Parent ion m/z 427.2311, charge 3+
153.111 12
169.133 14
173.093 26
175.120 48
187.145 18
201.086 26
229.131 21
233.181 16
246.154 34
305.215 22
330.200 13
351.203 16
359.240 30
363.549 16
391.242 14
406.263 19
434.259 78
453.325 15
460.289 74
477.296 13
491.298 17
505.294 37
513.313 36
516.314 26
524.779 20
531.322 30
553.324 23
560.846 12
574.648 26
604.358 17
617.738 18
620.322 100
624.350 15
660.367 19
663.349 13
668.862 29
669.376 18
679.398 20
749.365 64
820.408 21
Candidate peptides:
1) (tmtpro)-EADEATLAR (99%)
Mods: a TMTpro tag on the N-terminus; Molecular formula: C47[13C]7H91N13[15N]2O20; Calculated mass: 1278.6740 Da; Precursor mass error: -2.0 ppm; Bonds covered: 8 of 8; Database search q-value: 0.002; Protein match: Glial fibrillary acidic protein (GFAP, P14136); Order taken from the database: none
Interpreted peaks:
153.111 12 none
169.133 14 none
173.093 26 int. AT
175.120 48 y1
187.145 18 none
201.086 26 int. EA
229.131 21 y2-NH3
233.181 16 none
246.154 34 y2
305.215 22 tag ion
330.200 13 none
351.203 16 none
359.240 30 y3
363.549 16 none
391.242 14 none
406.263 19 a1
434.259 78 b1
453.325 15 none
460.289 74 y4
477.296 13 a2
491.298 17 none
505.294 37 b2
513.313 36 y5-H2O
516.314 26 none
524.779 20 none
531.322 30 y5
553.324 23 none
560.846 12 none
574.648 26 none
604.358 17 none
617.738 18 none
620.322 100 b3
624.350 15 none
660.367 19 y6
663.349 13 none
668.862 29 none
669.376 18 none
679.398 20 none
749.365 64 b4
820.408 21 b5

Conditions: This one is from Homo sapiens. Sample details: run type: fraction series; material: spinal cord tissue; extract: high-pH reversed-phase peptide fraction; fraction: 23. Proteins were digested with trypsin. Run on Orbitrap Astral, fragmented with HCD.